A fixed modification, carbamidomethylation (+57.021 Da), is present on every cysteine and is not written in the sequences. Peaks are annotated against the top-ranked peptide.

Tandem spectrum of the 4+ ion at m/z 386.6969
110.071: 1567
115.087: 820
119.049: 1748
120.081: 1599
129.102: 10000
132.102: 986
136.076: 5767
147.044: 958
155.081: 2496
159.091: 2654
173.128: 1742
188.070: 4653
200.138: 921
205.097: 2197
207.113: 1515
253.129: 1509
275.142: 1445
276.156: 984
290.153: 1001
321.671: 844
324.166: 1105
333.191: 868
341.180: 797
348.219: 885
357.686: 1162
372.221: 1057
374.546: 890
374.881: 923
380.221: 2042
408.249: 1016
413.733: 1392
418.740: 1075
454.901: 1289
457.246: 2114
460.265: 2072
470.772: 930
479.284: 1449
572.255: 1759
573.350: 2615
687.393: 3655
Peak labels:
y1	205.10
y2	333.19
imm H	110.07
imm Y	136.08
imm W	159.09
Ranking:
* YGRVEHTPDGVKW - low

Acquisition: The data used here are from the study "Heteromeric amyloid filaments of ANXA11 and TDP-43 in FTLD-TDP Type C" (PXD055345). Taxonomy: Homo sapiens. Conditions of this sample: material: prefrontal cortex, sarkosyl-insoluble filament extract; clinical group: FTLD-TDP type C; extract: sarkosyl-insoluble, chymotrypsin digest; fraction: 4. Cleaved with chymotrypsin. The fragmentation method was HCD, and the measurements were made on Q Exactive Plus.